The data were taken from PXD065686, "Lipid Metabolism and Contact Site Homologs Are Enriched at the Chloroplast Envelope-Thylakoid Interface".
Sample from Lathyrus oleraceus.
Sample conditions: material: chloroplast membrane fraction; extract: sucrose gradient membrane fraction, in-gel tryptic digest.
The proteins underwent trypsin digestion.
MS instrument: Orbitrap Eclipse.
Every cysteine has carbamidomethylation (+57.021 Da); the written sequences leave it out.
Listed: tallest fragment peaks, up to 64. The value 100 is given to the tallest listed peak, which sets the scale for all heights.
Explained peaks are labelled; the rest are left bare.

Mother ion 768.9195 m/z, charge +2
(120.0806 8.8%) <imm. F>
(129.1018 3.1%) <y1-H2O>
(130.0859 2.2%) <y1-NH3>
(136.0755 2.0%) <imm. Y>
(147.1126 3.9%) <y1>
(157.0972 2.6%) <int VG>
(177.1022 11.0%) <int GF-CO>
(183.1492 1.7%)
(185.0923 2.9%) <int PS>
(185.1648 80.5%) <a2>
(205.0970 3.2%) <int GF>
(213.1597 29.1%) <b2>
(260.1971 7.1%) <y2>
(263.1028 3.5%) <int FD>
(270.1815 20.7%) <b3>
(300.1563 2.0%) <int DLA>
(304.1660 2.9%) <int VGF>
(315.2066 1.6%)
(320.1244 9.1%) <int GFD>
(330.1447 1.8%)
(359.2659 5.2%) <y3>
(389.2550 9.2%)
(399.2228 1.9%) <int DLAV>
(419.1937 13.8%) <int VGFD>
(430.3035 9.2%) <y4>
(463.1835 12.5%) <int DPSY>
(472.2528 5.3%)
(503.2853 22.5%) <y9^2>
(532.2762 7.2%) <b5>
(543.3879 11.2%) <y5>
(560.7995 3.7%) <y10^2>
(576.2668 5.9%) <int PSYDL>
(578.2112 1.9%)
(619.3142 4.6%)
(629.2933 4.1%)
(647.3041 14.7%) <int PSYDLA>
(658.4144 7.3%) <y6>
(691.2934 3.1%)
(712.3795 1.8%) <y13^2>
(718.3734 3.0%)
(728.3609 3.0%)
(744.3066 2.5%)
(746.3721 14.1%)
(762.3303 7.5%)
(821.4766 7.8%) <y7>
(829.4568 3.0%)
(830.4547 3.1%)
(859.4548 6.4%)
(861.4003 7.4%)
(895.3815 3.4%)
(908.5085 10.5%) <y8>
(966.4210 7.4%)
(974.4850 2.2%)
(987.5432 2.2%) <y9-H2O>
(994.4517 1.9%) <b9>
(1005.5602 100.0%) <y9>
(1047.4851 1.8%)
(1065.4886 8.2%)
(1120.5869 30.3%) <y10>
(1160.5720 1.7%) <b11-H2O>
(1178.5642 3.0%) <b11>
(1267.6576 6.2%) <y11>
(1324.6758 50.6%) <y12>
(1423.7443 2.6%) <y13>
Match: IVGFDPSYDLAVLK (99%)
PTMs: none; Mass error: +0.6 ppm; Intensity explained: 83%; Bonds covered: 13 of 13; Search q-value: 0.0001